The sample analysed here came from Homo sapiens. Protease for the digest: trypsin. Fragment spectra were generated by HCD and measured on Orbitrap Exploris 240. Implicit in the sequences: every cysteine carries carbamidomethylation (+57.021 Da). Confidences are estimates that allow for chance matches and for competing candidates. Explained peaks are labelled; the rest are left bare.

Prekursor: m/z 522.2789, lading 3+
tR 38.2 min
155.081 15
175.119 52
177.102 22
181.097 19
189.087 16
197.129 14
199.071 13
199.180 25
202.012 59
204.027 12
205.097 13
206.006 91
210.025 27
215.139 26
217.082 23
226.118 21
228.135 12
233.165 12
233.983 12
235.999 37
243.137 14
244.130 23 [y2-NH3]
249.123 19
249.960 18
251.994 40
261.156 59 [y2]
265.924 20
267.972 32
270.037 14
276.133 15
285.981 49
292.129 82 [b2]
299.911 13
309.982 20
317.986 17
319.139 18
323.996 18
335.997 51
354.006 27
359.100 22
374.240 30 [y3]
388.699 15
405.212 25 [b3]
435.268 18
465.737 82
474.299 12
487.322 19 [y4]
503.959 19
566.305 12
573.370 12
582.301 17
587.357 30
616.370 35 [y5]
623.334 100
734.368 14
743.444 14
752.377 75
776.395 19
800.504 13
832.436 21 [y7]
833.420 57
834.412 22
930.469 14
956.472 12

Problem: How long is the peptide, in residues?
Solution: The peptide is 14 residues long.

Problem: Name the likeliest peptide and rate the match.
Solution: YQLLSGASEELLNK 99%

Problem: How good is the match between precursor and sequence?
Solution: The deviation from the calculated m/z of 522.2788 is +0.3 ppm.

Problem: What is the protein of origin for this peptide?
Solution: Unconventional myosin-Ib (MYO1B, O43795), residues 209 to 222.

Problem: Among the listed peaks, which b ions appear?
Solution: b2 and b3.